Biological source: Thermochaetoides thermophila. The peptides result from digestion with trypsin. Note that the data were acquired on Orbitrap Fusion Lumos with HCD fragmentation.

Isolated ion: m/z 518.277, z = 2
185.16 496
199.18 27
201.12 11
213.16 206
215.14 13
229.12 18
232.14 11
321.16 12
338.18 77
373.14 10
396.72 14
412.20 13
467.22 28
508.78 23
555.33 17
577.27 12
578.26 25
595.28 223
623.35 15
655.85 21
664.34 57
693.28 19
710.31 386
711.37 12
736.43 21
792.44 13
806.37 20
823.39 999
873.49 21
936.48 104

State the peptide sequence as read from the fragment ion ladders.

The neutral mass is 1034.539 Da for the 2+ precursor at m/z 518.277.

From a start of water plus a proton (19.018), the y ions read from the C-terminal end:
y2 338.18: +319.16 = perhaps R + Y (order unknown)
y3 467.22: +129.04 = E
y4 595.28: +128.06 = Q
y5 710.31: +115.03 = D
y6 823.39: +113.08 = L/I
y7 936.48: +113.09 = L/I
Step from the final y ion to the whole peptide (MH+): 99.07 = V

Putting the steps together: VLLDQE<319.16>. This is not a full sequence. Any L could be I.

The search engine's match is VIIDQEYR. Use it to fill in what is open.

- YR: calculated 319.164, observed 319.16
Total: 1034.540 Da calculated, 1034.539 Da from the precursor.

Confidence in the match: near certain, 99%
Peak identities: 185.16 a2; 201.12 internal ID-CO; 213.16 b2; 229.12 internal ID; 321.16 y2-NH3; 338.18 y2; 373.14 internal DQE; 412.20 y6(2+); 467.22 y3; 577.27 y4-H2O; 578.26 y4-NH3; 595.28 y4; 693.28 y5-NH3; 710.31 y5; 806.37 y6-NH3; 823.39 y6; 936.48 y7